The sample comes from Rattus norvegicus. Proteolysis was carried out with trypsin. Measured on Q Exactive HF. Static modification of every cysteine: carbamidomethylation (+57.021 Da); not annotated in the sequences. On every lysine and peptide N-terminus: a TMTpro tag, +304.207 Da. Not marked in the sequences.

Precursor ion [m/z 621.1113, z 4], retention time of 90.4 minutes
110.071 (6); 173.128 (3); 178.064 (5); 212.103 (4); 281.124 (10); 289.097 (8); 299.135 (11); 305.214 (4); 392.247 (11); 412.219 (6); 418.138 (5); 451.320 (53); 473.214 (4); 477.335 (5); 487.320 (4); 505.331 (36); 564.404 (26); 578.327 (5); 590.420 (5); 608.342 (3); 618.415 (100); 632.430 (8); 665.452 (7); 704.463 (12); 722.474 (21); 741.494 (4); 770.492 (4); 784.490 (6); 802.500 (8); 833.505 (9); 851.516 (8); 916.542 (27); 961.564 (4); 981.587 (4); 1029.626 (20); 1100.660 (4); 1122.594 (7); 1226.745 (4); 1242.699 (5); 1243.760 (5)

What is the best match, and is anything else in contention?
SILPSNLLTVCQEGTLK - 99%

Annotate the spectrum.
281.124 [internal PSN-18]; 289.097 [internal CQ]; 299.135 [internal PSN]; 305.214 [tag ion]; 392.247 [b1]; 412.219 [internal LPSN]; 418.138 [internal CQE]; 451.320 [y1]; 477.335 [a2]; 487.320 [b2-18]; 505.331 [b2]; 564.404 [y2]; 590.420 [a3]; 618.415 [b3]; 665.452 [y3]; 704.463 [y4-18]; 722.474 [y4]; 784.490 [b5-18]; 802.500 [b5]; 833.505 [y5-18]; 851.516 [y5]; 916.542 [b6]; 961.564 [y6-18]; 1029.626 [b7]; 1243.760 [b9]